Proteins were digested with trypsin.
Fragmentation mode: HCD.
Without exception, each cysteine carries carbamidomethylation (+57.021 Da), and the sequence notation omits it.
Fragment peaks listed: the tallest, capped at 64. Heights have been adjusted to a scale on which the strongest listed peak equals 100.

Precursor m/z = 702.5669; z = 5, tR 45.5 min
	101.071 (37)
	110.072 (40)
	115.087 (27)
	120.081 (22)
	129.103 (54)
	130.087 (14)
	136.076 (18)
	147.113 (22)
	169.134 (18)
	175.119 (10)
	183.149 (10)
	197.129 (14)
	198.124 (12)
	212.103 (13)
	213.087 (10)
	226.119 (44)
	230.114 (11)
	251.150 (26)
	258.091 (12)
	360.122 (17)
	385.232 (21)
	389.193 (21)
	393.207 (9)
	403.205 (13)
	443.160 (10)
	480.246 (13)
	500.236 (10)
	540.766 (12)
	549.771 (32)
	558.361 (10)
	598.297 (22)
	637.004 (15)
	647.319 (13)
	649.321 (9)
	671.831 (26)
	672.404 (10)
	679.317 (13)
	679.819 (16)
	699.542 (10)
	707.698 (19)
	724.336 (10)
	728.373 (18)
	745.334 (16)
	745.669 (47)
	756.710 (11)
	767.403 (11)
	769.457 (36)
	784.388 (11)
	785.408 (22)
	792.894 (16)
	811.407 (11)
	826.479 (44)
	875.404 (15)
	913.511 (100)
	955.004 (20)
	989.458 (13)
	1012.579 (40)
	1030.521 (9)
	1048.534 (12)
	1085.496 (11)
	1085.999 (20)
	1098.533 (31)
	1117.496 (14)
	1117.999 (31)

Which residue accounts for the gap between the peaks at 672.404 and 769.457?
A residue mass of 97.053, that of proline (P), matches the observed gap of 97.053.

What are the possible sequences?
VPVHQHSPSEPFLEKPVPDM(+15.99)TQVSGPNAQLVK [99%]

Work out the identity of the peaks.
imm Q (101.071), imm H (110.072), imm F (120.081), y_1-H2O (129.103), y_1-NH3 (130.087), y_1 (147.113), a_2 (169.134), b_2 (197.129), internal PN (212.103), internal PD (213.087), internal TQ (230.114), internal PDM(+15.99) (360.122), y_7 2+ (385.232), b_7 2+ (393.207), b_10-H2O 2+ (540.766), b_10 2+ (549.771), y_5 (558.361), b_11 2+ (598.297), b_17 3+ (637.004), b_12 2+ (671.831), y_6 (672.404), b_19 3+ (707.698), b_13 2+ (728.373), b_20 3+ (756.710), b_7-H2O (767.403), y_7 (769.457), b_14-NH3 2+ (784.388), b_7 (785.408), b_14 2+ (792.894), y_8 (826.479), y_9 (913.511), b_17 2+ (955.004), y_10 (1012.579), b_10 (1098.533)

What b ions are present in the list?
b2, b7, b10, b11, b12, b13, b14, b17, b19 and b20.

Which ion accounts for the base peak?
m/z 913.511 is y_9: the last 9 residues (SGPNAQLVK), charge 1+.